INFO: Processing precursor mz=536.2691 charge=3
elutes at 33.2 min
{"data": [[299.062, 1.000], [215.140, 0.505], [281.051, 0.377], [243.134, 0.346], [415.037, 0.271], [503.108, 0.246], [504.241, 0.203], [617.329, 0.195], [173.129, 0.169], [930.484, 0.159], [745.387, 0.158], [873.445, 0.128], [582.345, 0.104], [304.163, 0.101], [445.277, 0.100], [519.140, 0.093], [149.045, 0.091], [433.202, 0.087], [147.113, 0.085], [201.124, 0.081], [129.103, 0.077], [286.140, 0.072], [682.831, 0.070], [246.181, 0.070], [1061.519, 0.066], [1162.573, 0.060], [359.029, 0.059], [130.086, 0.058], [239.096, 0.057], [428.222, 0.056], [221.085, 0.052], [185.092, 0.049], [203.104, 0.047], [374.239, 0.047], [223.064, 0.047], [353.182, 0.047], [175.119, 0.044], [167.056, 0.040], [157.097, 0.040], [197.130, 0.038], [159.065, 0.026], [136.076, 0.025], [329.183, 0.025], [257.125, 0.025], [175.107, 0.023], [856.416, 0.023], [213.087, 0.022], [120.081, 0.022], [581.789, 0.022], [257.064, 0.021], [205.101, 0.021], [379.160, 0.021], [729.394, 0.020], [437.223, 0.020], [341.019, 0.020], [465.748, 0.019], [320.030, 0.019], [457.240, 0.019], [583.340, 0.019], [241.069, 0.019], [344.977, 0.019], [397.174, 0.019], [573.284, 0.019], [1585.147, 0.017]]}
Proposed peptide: IETTTMSNFHAQVK
Confidence: secure
Close rivals: none
Mods: none; Monoisotopic mass: 1605.7821 Da; Precursor mass error: +2.1 ppm; Matched intensity: 30%; Bond coverage: 10 of 13; Species: Homo sapiens
Fragment matches:
a2	215.140
b2	243.134
y8	930.484
y5	582.345
y4	445.277
y1	147.113
y1-H2O	129.103
y12++	682.831
y2	246.181
y9	1061.519
y10	1162.573
y1-NH3	130.086
y3	374.239
immonium F	120.081
y10++	581.789
y6	729.394
y8++	465.748
y10-NH3++	573.284

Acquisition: The biological source of the sample is Homo sapiens. Peptides were fragmented with HCD.